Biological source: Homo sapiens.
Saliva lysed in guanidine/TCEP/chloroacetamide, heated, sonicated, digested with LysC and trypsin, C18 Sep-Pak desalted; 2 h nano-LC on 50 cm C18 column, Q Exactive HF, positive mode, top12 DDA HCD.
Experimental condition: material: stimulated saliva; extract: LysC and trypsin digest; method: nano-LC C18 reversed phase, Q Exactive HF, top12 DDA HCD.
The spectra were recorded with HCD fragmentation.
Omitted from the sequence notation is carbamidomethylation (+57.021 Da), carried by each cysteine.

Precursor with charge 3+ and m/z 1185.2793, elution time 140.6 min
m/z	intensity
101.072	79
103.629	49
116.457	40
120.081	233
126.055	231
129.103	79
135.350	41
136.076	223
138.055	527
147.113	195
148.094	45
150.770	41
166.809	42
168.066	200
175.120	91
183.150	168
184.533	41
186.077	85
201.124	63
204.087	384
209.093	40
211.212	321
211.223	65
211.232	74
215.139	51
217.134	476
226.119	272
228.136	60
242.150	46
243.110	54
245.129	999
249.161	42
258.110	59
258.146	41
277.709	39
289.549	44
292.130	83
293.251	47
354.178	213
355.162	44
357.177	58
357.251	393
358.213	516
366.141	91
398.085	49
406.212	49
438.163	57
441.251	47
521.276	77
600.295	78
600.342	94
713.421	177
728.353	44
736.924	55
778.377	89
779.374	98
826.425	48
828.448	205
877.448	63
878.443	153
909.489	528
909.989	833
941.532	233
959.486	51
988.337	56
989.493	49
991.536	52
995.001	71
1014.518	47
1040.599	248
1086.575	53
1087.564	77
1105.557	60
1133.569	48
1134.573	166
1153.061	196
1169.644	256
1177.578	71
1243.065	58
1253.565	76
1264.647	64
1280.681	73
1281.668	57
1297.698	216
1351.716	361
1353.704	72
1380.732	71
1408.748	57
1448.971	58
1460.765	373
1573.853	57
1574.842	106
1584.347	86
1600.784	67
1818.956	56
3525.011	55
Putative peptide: [Acetyl]-KLHNLNSNWFPAGSKPFIYQEVIDLGGEPIK (confidence 80%); or K[Acetyl]LHNLNSNWFPAGSKPFIYQEVIDLGGEPIK (confidence 5%); or something else (confidence 15%)
Localization is not certain.
Precursor neutral mass: 3552.816 Da
Explained peaks (first sequence): immonium Q 101.072; immonium F 120.081; y1-H2O 129.103; immonium Y 136.076; y1 147.113; internal PAG 226.119; internal LGG 228.136; internal QEV 357.177; y3 357.251; internal PFI 358.213; y8-NH3²⁺ 406.212; internal PFIY 521.276; y6 600.342; y7 713.421; internal PFIYQE 778.377; y8 828.448; y16²⁺ 909.489; y16²⁺ M+1 909.989; y9 941.532; y10 1040.599; y11 1169.644; y12-NH3 1280.681; y12 1297.698; y13 1460.765; y14 1573.853